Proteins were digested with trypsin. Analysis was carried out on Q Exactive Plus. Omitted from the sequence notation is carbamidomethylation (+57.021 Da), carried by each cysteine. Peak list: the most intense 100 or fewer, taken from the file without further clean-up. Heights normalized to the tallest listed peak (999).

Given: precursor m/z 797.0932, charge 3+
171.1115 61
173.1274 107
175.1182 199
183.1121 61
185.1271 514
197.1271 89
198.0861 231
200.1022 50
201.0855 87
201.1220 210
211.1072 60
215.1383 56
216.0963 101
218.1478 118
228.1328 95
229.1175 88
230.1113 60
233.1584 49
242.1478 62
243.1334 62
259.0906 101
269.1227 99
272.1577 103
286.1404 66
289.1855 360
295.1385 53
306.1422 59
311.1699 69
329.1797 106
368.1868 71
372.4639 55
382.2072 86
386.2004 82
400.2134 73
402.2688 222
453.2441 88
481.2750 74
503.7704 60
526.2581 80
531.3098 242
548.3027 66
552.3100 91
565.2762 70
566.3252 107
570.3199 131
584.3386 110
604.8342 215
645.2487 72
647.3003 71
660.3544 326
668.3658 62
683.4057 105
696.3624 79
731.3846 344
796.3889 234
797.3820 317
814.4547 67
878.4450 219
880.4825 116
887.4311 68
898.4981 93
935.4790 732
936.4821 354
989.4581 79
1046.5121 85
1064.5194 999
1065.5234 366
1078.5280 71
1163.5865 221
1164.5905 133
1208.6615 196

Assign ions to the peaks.
171.1115 is int LG, 185.1271 is b2, 198.0861 is int NT-H2O, 201.0855 is int AE, 201.1220 is y2-NH3, 211.1072 is int VE-H2O, 215.1383 is int EI-CO, 216.0963 is int NT, 218.1478 is y2, 228.1328 is int LN, 229.1175 is int VE, 230.1113 is int GTA, 242.1478 is int ALG, 243.1334 is int EI, 259.0906 is int EE, 272.1577 is y3-NH3, 286.1404 is int VEG, 289.1855 is y3, 311.1699 is int LNT-H2O, 329.1797 is int LNT, 386.2004 is int TGLN, 402.2688 is y4, 531.3098 is y5, 566.3252 is b7-H2O, 584.3386 is b7, 660.3544 is y6, 683.4057 is b8, 731.3846 is y7, 880.4825 is b11-H2O, 898.4981 is b11, 935.4790 is y9, 936.4821 is y9 M+1, 1064.5194 is y10, 1065.5234 is y10 M+1, 1163.5865 is y11, 1164.5905 is y11 M+1, 1208.6615 is b14-H2O

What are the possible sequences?
LALGGTAVGTGLNTVEGFAEEIAAK - confident

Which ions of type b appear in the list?
b2, b7, b8 and b11.

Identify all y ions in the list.
y2, y3, y4, y5, y6, y7, y9, y10 and y11.

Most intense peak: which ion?
The peak at m/z 1064.5194 comes from y10, that is, the last 10 residues (EGFAEEIAAK), charge 1+.

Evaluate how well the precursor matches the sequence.
A theoretical m/z of 797.0918 puts the error at +1.7 ppm.